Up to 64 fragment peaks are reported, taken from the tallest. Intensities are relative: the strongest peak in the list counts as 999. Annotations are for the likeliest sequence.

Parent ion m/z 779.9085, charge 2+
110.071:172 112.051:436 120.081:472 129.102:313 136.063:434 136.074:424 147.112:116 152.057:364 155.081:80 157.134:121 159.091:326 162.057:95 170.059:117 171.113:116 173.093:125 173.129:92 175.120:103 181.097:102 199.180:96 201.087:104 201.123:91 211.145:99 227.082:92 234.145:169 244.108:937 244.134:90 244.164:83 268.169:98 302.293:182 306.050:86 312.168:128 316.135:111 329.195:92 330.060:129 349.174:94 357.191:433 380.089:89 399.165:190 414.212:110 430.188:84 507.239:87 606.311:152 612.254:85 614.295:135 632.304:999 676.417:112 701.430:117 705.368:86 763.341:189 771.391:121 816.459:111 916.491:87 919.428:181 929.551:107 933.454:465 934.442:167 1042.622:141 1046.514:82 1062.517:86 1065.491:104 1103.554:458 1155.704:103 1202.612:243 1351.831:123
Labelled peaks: 147.11 = y1+; 234.15 = y2+; 349.17 = y3+; 632.30 = y5+; 763.34 = y6+; 933.45 = y8+; 1103.55 = y10+; 1202.61 = y11+; 244.11 = b2+; 357.19 = b3+; 129.10 = y1-H2O+; 614.30 = y5-H2O+; 329.20 = a3+; 771.39 = precursor-NH3++; 171.11 = internal GI; 399.17 = internal PWD; 159.09 = immonium W
Best candidate: WGIVGIGLMPWDSK, 99%
PTMs: none
Mass error: +0.7 ppm
Backbone bonds with an ion: 9 of 13
Protein: mannitol 2-dehydrogenase (Esi_0135_0010, D7FJL9)
Location: 222-235
Order taken from the database: W1-G2, G5-I6, G7-L8, P10-W11
Probably mixed in: M(+15.99)PAFFETFPVILIDKDGIIR [z=3] - 175.12 = y1+; 316.14 = b3+; 701.43 = y6+; 816.46 = y7+; 1042.62 = y9+; 1155.70 = y10+; 1351.83 = y12+

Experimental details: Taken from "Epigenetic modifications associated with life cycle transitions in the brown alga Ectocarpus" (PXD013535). Sampled organism(s): Ectocarpus siliculosus. Sample details: strain: Ec32; material: histones from isolated nuclei; extract: acid-extracted histones, SDS-PAGE gel band, protease digest. Digest: trypsin. Precursors were fragmented using HCD; instrument: Q Exactive HF-X.